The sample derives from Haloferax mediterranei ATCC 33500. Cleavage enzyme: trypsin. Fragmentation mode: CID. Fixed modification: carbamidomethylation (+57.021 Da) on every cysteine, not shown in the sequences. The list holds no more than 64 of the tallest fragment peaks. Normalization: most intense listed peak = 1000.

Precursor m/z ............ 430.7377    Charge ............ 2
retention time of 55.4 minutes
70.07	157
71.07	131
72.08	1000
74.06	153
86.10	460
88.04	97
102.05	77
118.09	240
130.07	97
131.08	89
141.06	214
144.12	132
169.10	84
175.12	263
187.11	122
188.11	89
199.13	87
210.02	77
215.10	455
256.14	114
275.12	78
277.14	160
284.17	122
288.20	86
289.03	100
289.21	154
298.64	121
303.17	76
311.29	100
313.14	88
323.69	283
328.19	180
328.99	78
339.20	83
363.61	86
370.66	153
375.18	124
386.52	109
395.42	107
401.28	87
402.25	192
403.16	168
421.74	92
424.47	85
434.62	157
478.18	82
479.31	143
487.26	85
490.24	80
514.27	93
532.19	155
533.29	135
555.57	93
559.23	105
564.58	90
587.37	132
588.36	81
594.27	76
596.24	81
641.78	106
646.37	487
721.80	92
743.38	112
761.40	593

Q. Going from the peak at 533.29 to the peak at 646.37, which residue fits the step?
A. The residue mass of leucine or isoleucine (L/I) is 113.08, which matches the gap of 113.08.

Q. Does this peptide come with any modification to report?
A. Nope.

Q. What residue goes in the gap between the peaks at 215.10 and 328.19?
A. The distance between the peaks is 113.09, which fits the residue mass of leucine or isoleucine (L/I), 113.08.

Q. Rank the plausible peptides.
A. VDLMNLR
Certainty: high, 99%

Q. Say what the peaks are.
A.
ion	m/z
immonium V	72.08
y6	761.40
y5	646.37
immonium L/I	86.10
b2	215.10
y5++	323.69
y1	175.12
y3	402.25
b3	328.19
y4	533.29
a2	187.11
y6-H2O	743.38
p-H2O++	421.74
y2	288.20

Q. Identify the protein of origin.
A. Glucoamylase (amy5, I3R5J7), residues 737 to 743.

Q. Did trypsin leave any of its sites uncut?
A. It has none.